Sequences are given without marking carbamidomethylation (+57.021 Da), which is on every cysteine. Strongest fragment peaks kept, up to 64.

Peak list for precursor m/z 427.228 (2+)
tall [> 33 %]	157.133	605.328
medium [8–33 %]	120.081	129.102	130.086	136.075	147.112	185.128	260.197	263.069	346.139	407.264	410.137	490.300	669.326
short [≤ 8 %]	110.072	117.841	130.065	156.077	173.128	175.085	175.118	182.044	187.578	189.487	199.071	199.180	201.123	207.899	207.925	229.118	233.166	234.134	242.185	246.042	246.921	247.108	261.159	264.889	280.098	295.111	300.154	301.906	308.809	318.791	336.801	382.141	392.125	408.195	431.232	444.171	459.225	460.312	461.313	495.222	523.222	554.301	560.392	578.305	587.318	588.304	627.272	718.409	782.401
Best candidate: AIDM(ox)FLK
Posterior probability: 99%
Theoretical neutral mass: 852.4415 Da
Intensity explained: 78%
Backbone bonds with an ion: 5 of 6
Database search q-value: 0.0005
Observed mass: 852.441 Da
Stretches of unproven order: A1-I2
Annotation:
120.081: Imm-F
129.102: y1-H2O
130.086: y1-NH3
147.112: y1
157.133: a2
185.128: b2
201.123: internal ID-CO
229.118: internal ID
233.166: internal FL-CO
242.185: y2-H2O
260.197: y2
261.159: internal FL
263.069: internal DM(ox)
295.111: internal M(ox)F
300.154: b3
407.264: y3
408.195: internal M(ox)FL
410.137: internal DM(ox)F
490.300: y4-CH4SO
523.222: internal IDM(ox)F
554.301: y4
605.328: y5-CH4SO
669.326: y5
718.409: y6-CH4SO

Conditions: Peptides were generated by digestion with trypsin. The instrument was Q Exactive, and the fragmentation method was HCD.